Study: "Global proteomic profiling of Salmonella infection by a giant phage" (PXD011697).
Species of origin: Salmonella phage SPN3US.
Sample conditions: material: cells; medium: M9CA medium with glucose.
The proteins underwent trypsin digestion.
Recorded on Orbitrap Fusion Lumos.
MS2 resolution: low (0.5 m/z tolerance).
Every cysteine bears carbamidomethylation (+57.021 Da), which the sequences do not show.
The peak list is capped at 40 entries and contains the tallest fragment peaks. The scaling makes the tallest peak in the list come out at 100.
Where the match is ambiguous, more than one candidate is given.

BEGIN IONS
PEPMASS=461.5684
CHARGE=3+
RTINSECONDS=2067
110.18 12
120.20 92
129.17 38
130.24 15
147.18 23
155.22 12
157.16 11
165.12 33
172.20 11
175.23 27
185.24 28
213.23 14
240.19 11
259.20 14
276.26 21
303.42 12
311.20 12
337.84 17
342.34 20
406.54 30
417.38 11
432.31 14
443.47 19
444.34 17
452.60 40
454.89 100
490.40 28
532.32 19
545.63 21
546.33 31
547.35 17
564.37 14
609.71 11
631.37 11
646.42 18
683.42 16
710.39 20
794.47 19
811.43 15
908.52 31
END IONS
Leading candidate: FQQAPGAHNSLGR
Confidence in the match: high
PTMs: none
Chemical formula: C59H91N21O18
Calculated mass: 1381.6851 Da
Measured neutral mass: 1381.683 Da
Stretches of unproven order: F1-Q2, G6-A7, S10-G12
Fragment assignments:
110.18 → imm H
120.20 → imm F
157.16 → y1-H2O
175.23 → y1
259.20 → b2-NH3
276.26 → b2
342.34 → y6^2+
406.54 → y8^2+
432.31 → y4
454.89 → y9^2+
490.40 → y10^2+
546.33 → y5
683.42 → y6
794.47 → y8-NH3
811.43 → y8
908.52 → y9